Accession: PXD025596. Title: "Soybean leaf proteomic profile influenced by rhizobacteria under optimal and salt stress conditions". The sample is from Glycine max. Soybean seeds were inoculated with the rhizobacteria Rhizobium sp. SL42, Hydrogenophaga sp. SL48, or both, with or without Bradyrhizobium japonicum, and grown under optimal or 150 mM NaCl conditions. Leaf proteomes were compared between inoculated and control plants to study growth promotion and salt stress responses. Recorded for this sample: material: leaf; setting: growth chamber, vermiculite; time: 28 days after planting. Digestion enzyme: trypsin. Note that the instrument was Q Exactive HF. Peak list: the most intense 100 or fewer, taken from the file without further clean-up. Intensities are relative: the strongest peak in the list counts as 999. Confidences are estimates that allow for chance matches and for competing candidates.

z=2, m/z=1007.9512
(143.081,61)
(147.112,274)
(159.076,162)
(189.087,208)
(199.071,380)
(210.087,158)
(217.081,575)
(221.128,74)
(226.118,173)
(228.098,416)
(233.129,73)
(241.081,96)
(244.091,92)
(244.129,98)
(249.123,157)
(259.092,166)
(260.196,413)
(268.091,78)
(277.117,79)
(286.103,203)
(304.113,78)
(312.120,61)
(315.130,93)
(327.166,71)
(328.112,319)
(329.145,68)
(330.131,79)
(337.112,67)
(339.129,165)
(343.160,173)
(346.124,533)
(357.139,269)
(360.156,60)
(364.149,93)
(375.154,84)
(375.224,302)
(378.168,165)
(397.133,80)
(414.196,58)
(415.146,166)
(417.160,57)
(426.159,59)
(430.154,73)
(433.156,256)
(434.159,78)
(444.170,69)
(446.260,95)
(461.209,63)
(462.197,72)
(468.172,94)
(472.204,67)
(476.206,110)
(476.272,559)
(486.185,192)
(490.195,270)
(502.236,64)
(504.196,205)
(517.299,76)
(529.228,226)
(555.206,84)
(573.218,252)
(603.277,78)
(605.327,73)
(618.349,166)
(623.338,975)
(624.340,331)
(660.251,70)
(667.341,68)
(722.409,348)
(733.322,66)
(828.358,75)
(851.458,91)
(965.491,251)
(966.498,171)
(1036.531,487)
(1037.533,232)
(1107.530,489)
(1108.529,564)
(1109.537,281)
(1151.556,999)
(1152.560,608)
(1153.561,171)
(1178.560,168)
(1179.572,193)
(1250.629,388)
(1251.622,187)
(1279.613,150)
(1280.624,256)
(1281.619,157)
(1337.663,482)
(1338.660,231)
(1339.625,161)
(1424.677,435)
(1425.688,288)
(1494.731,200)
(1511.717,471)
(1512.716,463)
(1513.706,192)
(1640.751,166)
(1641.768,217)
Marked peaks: y1 +K = 147.112 | y2 +L = 260.196 | y3 +D = 375.224 | y4 +T = 476.272 | y5 +F = 623.338 | y6 +V = 722.409 | y7 +E = 851.458 | y8 +N = 965.491 | y9 +A = 1036.531 | y10 +D = 1151.556 | y11 +V = 1250.629 | y12 +S = 1337.663 | y13 +S = 1424.677 | y14 +S = 1511.717 | y15 +E = 1640.751 | b2 +AS = 159.076 | b4 +SE = 375.154 | b5 +E = 504.196 | y5-18 = 605.327 | b3-18 = 228.098 | b4-18 = 357.139 | b5-18 = 486.185 | b6-18 = 573.218 | b7-18 = 660.251 | int SE-28 = 189.087 | int SE-18 = 199.071 | int SE = 217.081 | int FT-28 = 221.128 | int EE-18 = 241.081 | int NE = 244.091 | int FT = 249.123 | int EE = 259.092 | int SSE-18 = 286.103 | int SSE = 304.113 | int ANE = 315.130 | int SEE-18 = 328.112 | int NEV = 343.160 | int SEE = 346.124 | int FTD = 364.149 | int ANEV = 414.196 | int DANE = 430.154 | int SSEE = 433.156 | int SSEE+i = 434.159 | y5+i = 624.340 | y8+i = 966.498 | y9+i = 1037.533 | y10+i = 1152.560 | y10+2i = 1153.561 | y11+i = 1251.622 | y12+i = 1338.660 | y13+i = 1425.688 | y14+i = 1512.716 | y15+i = 1641.768
ID: ASSEESSSVDANEVFTDLK, probability 90%
Mods: none
Calculated monoisotopic mass: 2013.9015 Da
Explained intensity: 70%
Backbone bonds with an ion: 16 of 18
Measured neutral mass: 2013.888 Da
Residues whose order the peaks leave open: A1-S2, S3-E4
Apparently also in the isolation window: AATFETLTAPYNDTAAVEK, 2+, precursor 1006.99. Ions: b2 = 143.081 | b3 = 244.129 | y4 = 446.260 | y5 = 517.299 | y6 = 618.349 | y10 = 1107.530 | y11 = 1178.560 | y12 = 1279.613